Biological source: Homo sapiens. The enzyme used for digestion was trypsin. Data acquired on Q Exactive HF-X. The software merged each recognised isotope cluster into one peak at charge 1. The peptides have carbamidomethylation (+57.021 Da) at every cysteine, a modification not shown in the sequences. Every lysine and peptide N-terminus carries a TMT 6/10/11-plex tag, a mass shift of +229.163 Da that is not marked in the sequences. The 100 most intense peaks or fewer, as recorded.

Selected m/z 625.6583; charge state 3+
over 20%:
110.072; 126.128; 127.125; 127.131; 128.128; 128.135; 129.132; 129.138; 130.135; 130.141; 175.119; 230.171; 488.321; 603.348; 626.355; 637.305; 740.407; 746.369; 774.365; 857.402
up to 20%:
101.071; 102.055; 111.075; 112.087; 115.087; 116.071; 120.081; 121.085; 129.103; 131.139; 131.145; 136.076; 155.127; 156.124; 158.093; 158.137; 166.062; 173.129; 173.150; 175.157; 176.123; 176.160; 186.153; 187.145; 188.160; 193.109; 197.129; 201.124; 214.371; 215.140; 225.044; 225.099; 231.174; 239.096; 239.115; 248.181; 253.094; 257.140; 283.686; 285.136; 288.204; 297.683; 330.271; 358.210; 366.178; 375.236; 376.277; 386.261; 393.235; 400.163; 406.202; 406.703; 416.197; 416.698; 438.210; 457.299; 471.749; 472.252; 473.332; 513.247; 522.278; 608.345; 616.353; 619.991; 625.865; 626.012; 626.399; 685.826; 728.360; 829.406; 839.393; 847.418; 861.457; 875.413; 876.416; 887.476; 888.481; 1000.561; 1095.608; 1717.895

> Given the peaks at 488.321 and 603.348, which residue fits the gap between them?
Observed 115.027, residue mass 115.027, matched to aspartate (D).

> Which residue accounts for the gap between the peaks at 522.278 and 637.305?
That is a gap of 115.027, so it matches aspartate (D) (residue mass 115.027).

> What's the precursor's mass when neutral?
It is 1873.953 Da, since (m/z − 1.00728) × 3 gives that value.

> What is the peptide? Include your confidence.
YEDHTIFHDISLR - 99%

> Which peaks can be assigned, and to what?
{"102.055": "E immonium", "110.072": "H immonium", "111.075": "H immonium 13C", "112.087": "R-NH3 immonium", "120.081": "F immonium", "121.085": "F immonium 13C", "126.128": "tag reporter", "127.125": "tag reporter", "127.131": "tag reporter", "128.128": "tag reporter", "128.135": "tag reporter", "129.132": "tag reporter", "129.138": "tag reporter", "130.135": "tag reporter", "130.141": "tag reporter", "131.139": "tag reporter", "131.145": "tag reporter", "136.076": "Y immonium", "158.093": "y1-NH3", "173.129": "internal IS-CO", "175.119": "y1", "176.123": "y1 13C", "187.145": "internal TI-CO", "197.129": "internal TI-H2O", "201.124": "internal IS", "215.140": "internal TI", "225.099": "internal DH-CO", "230.171": "cleaved tag", "231.174": "cleaved tag 13C", "239.115": "internal HT", "253.094": "internal DH", "257.140": "internal FH-CO", "285.136": "internal FH", "288.204": "y2", "358.210": "y3-NH3", "366.178": "internal HDI", "375.236": "y3", "393.235": "b1", "400.163": "internal FHD", "438.210": "b5++", "488.321": "y4", "513.247": "internal IFHD", "522.278": "b2", "603.348": "y5", "619.991": "precursor-NH3+++", "637.305": "b3", "740.407": "y6", "746.369": "a4", "774.365": "b4", "847.418": "a5", "857.402": "b5-H2O", "875.413": "b5", "887.476": "y7", "1000.561": "y8"}

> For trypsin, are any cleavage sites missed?
No.